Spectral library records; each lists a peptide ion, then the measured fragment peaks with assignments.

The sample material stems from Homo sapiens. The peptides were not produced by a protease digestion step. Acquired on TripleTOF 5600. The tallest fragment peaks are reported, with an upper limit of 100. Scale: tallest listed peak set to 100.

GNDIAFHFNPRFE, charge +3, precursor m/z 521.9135
110.076 24
120.083 20 F immonium
127.053 10
129.107 6
130.054 3
144.078 2 a2
172.074 15 b2
185.165 4
191.121 3
201.128 13
212.070 4
212.112 3
229.121 10
230.078 3
237.137 8
240.137 2
242.080 3
252.059 3
254.163 3
257.140 10
267.135 2
269.088 5 b3-H2O
270.073 12 b3-NH3
280.131 11
285.135 18
287.098 28 b3
295.124 3 y2
300.150 2
300.164 5
309.086 9
337.150 23
338.160 7
338.175 3
355.162 54
356.173 8 int(AFH)
372.181 3
372.192 4
381.165 6
383.154 6 b4-NH3
399.176 4 int(HFN)
400.178 5 b4
419.249 2
423.242 3
426.195 3
432.189 2
434.198 2
434.208 3 y3-NH3
454.194 2 b5-NH3
474.225 4
474.249 3
474.262 2
503.245 5
510.236 5
515.276 5
531.274 4
535.213 5
547.274 20 y8++
548.290 25 y4
617.275 3
617.290 3
627.362 2
639.337 13 y10++
639.857 3
645.287 5
645.308 6 y5-NH3
662.302 14
662.315 12
662.331 33 y5
680.353 4
696.835 32 y11++
697.356 8
697.373 3
707.372 2
761.349 4
809.343 4
809.391 55 y6
809.405 44
809.438 10
810.377 5
946.409 5
946.431 54
946.452 23 y7
1042.047 4
1061.414 3
1061.517 3
1093.500 4
1093.518 5 y8
1093.543 3
1164.546 100
1164.564 5 y9
1164.615 13
1277.596 5
1277.635 23 y10
1392.616 8
1392.650 13 y11
1545.720 12
1562.961 7
1563.704 14
1563.739 30 prec
2085.935 3
Conf.: 0.99